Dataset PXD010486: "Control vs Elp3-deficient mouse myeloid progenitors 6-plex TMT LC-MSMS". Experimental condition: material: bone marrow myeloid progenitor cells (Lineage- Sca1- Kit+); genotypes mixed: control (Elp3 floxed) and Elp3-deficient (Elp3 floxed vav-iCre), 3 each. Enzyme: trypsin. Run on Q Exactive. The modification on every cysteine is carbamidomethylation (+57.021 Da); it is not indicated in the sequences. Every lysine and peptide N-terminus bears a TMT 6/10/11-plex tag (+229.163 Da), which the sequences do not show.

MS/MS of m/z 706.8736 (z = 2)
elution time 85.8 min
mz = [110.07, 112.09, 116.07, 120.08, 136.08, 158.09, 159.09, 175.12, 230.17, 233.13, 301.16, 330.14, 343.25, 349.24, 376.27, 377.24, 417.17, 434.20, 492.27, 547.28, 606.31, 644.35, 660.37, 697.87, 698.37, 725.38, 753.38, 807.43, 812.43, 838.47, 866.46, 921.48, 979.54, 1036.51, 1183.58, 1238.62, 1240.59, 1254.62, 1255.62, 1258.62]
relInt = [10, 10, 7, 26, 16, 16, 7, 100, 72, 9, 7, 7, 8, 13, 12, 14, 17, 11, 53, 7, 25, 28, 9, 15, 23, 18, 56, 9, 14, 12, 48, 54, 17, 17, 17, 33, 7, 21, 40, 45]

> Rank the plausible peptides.
FDNFIISGDR, probability 99%

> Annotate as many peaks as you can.
112.09 = Imm-R-NH3, 120.08 = Imm-F, 158.09 = y1-NH3, 175.12 = y1, 230.17 = intact tag, 330.14 = y3-NH3, 349.24 = a1, 377.24 = b1, 417.17 = y4-NH3, 434.20 = y4, 492.27 = b2, 547.28 = y5, 606.31 = b3, 660.37 = y6, 697.87 = precursor-H2O^2+, 698.37 = precursor-H2O^2+ M+1, 725.38 = a4, 753.38 = b4, 807.43 = y7, 866.46 = b5, 921.48 = y8, 979.54 = b6, 1036.51 = y9, 1238.62 = b9

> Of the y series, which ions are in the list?
y1, y4, y5, y6, y7, y8 and y9.

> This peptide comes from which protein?
Calnexin (Canx, P35564), residues 436 to 445.

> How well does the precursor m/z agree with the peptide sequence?
m/z (calc) = 706.8722; error = +2.0 ppm.

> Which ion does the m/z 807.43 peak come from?
It is y7 at m/z 807.43: the last 7 residues (FIISGDR), charge 1+.